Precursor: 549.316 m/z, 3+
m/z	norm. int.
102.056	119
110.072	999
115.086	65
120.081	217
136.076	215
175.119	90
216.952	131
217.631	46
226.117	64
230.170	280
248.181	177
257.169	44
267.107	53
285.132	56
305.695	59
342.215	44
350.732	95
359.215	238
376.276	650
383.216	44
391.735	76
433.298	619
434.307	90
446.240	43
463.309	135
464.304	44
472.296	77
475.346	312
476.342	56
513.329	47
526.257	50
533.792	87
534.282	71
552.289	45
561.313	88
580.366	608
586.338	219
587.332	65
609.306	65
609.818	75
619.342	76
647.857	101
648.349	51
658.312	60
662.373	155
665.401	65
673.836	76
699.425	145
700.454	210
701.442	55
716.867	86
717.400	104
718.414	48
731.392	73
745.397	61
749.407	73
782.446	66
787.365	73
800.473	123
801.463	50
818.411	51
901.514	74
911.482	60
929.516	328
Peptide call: [+229.1629]-ELNLTEHFGK[+229.1629]
Est. probability: 99%
PTMs: a TMT 6/10/11-plex tag on the N-terminus and a TMT 6/10/11-plex tag on K10 | Elemental formula: C69[13C]8H122N16[15N]2O21 | Share of listed intensity explained: 54% | Cleavages seen: 9 of 9 | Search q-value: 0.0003 | Precursor neutral mass: 1644.926 Da | Order not fixed by the main ion series: none
Annotated peaks: y1 +K[+229.1629] at 376.28; y2 +G at 433.30; y3 +F at 580.37; b1 +[+229.1629]-E at 359.22; b2 +L at 472.30; b3 +N at 586.34; b4 +L at 699.43; b5 +T at 800.47; b6 +E at 929.52; b7²⁺ +H at 533.79; a6 at 901.51; E immonium at 102.06; H immonium at 110.07; F immonium at 120.08; whole tag at 230.17

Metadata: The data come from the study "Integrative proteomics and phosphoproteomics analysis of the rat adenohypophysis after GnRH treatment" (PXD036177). Sample source (organism): Rattus norvegicus. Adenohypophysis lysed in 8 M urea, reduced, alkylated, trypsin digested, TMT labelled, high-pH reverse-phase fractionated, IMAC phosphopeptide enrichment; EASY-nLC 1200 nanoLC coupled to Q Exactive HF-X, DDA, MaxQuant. Conditions of this sample: material: adenohypophysis; multiplexed conditions: negative control and GnRH (gonadorelin) treated. The protein sample was treated with trypsin for digestion. Fragmentation technique: HCD.